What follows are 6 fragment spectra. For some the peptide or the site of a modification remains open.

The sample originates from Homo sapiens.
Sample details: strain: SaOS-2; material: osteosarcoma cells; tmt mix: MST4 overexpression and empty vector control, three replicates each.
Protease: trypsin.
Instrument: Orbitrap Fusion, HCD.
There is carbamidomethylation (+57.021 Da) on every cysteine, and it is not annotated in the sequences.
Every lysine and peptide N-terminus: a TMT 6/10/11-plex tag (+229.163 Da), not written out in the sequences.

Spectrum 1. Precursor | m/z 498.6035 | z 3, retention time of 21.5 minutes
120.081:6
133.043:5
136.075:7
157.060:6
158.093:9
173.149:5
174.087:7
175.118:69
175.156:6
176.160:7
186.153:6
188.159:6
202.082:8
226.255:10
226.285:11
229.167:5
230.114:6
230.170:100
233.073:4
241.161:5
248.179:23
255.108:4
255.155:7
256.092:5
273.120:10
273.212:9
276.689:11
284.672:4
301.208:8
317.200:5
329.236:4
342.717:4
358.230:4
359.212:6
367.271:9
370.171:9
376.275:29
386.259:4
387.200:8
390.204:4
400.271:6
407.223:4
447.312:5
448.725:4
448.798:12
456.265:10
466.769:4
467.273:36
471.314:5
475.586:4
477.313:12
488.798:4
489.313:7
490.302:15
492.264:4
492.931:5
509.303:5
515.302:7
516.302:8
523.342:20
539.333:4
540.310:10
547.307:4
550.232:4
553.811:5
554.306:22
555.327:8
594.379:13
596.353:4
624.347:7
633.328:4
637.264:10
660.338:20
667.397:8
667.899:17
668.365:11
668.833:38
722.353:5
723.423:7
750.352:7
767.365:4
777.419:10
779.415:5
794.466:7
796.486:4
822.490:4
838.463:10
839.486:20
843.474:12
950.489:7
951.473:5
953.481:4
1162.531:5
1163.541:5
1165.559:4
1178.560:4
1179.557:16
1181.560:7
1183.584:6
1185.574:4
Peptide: CCSIKPDR
Match confidence: moderate, 65%
Competing matches: something else (very weak, 35%)
Measured neutral mass: 1492.789 Da
Assignments: 133.043 imm(C(cam)) | 158.093 y1-NH3 | 175.118 y1 | 230.170 tag ion | 273.120 y2-NH3 | 370.171 y3-NH3 | 387.200 y3 | 390.204 b1 | 492.931 precursor-NH3 3+ | 550.232 b2 | 554.306 b5 2+ | 637.264 b3 | 660.338 b7 2+ | 722.353 a4 | 750.352 b4

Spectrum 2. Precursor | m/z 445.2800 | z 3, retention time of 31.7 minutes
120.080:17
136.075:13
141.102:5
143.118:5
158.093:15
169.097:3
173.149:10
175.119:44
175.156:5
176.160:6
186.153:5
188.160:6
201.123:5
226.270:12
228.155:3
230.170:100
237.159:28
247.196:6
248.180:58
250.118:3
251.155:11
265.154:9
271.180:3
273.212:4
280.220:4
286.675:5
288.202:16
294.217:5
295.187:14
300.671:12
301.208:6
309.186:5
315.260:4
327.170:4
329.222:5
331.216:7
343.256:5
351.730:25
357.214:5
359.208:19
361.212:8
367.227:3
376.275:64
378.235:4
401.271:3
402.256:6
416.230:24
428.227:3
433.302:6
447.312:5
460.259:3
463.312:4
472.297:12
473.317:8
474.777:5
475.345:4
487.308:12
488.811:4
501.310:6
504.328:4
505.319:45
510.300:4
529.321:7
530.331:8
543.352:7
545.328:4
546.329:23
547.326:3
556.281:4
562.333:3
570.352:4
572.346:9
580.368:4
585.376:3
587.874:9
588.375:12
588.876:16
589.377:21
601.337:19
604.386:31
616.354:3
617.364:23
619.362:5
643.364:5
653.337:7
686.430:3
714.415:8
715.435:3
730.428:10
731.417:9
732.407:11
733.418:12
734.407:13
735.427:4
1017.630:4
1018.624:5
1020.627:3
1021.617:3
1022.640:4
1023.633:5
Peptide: not identified
Measured neutral mass: 1332.818 Da

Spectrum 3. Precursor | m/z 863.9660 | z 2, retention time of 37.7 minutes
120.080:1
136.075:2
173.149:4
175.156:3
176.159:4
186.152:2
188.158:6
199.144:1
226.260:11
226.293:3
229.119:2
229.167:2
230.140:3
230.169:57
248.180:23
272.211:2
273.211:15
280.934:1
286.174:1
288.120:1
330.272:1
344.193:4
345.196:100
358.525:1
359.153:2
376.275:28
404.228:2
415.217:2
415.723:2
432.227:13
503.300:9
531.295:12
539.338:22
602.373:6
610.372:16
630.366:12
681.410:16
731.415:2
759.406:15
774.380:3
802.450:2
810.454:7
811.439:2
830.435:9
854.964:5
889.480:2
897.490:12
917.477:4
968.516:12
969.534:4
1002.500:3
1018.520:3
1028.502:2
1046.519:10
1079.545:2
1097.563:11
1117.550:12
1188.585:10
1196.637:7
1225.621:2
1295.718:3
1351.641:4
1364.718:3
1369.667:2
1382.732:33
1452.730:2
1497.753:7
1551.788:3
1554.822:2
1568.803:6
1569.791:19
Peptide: unknown
Measured neutral mass: 1725.917 Da

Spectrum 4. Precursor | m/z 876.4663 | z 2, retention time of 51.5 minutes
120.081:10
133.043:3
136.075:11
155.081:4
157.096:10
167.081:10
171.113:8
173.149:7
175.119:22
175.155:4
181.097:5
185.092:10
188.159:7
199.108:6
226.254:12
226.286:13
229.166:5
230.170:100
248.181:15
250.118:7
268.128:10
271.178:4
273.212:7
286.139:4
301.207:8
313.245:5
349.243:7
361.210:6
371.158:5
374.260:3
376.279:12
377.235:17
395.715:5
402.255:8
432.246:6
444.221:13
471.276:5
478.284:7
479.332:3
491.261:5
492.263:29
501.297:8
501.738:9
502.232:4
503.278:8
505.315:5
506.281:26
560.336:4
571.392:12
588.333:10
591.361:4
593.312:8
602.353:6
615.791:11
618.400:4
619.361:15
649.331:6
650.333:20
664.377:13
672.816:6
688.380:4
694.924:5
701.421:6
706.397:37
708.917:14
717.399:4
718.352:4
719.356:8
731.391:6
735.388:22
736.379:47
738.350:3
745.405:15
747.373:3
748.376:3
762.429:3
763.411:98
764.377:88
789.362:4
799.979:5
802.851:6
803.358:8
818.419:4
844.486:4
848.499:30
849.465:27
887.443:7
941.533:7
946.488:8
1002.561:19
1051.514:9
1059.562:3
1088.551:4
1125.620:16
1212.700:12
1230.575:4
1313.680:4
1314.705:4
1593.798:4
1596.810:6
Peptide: ATWIGASGDQTFLR
Match confidence: weak, 50%
Competing matches: something else (weak, 50%)
Measured neutral mass: 1750.918 Da
Assignments: 120.081 imm(F) | 175.119 y1 | 230.170 tag ion | 271.178 y2-NH3 | 273.212 a1 | 301.207 b1 | 374.260 a2 | 402.255 b2 | 560.336 a3 | 588.333 b3 | 664.377 y5 | 701.421 b4 | 818.419 y7-H2O | 1051.514 y10 | 1088.551 b9

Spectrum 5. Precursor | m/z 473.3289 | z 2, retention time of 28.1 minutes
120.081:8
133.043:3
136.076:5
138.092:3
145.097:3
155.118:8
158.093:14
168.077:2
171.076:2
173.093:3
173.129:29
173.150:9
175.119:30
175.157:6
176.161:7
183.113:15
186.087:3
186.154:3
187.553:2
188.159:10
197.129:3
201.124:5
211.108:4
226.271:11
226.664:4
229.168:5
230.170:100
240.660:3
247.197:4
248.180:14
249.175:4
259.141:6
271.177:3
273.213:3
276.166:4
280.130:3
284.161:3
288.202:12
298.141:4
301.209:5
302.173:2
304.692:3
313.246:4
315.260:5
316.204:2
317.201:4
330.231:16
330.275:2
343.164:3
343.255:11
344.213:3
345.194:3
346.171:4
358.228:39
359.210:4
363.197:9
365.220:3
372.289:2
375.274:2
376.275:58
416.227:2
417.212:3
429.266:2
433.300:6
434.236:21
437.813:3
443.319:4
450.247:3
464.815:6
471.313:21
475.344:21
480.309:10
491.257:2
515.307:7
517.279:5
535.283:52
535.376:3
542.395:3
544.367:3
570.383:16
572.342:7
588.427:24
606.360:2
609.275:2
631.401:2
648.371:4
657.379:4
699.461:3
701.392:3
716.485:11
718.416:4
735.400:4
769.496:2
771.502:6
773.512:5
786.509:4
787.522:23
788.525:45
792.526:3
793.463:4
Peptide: unidentified
Measured neutral mass: 944.643 Da

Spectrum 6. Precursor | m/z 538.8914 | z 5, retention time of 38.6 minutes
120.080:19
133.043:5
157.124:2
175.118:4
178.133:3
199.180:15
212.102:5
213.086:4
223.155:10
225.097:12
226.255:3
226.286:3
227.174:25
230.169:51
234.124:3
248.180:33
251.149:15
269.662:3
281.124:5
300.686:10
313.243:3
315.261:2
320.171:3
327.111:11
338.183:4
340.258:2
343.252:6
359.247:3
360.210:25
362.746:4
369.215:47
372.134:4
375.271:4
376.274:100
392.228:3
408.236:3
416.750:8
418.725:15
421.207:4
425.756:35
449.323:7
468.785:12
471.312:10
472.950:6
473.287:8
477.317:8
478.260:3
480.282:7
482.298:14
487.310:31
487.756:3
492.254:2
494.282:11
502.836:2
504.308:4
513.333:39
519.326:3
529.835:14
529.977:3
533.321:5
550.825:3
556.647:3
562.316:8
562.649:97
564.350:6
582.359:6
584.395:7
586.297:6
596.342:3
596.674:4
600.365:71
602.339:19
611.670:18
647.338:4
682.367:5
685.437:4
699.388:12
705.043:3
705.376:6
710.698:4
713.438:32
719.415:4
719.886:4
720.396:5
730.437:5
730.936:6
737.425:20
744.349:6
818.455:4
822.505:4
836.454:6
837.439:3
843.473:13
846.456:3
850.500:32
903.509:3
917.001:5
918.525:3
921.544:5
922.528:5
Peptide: none found
Measured neutral mass: 2689.421 Da